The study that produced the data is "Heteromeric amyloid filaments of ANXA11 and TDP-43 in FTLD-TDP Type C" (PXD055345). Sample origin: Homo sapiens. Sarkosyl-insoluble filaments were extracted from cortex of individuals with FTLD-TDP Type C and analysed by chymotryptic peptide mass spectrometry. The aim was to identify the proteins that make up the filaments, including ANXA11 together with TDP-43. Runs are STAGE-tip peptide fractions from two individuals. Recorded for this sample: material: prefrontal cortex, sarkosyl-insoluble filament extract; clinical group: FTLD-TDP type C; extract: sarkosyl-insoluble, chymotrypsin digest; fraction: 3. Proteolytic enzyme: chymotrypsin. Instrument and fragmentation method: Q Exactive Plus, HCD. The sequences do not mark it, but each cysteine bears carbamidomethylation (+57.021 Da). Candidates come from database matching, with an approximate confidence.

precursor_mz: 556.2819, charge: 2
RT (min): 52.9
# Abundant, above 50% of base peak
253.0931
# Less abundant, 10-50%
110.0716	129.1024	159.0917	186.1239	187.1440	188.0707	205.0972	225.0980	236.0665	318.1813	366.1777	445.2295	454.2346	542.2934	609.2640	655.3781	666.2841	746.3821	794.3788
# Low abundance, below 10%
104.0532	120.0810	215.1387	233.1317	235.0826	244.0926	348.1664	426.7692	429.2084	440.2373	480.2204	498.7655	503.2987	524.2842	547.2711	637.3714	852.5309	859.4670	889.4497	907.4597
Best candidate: DHINEGKLW
ID confidence: 0.99
Lower-ranked matches: none
Molecular formula: C50H74N14O15 | Calculated monoisotopic mass: 1110.5458 Da | Share of listed intensity explained: 66% | Backbone bonds with an ion: 8 of 8 | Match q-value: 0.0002 | From protein: Cytochrome b-c1 complex subunit 9 (UQCR10, Q9UDW1) | Position in protein: 45-53 | Protein's organism: Homo sapiens | Neutral mass: 1110.549 Da | Order taken from the database: none
Fragment matches: {"b2": 253.0931, "y1": 205.0972, "b3": 366.1777, "y2": 318.1813, "b7": 794.3788, "b6": 666.2841, "a2": 225.0980, "b8-H2O 2+": 445.2295, "b8 2+": 454.2346, "b5": 609.2640, "W immonium": 159.0917, "H immonium": 110.0716, "internal GK": 186.1239, "y6": 746.3821, "y7": 859.4670, "b2-H2O": 235.0826, "b8-H2O": 889.4497, "b4": 480.2204, "internal NEGK": 429.2084, "precursor-H2O 2+": 547.2711, "y8 2+": 498.7655, "b8": 907.4597, "y4": 503.2987, "internal NE": 244.0926, "b3-H2O": 348.1664}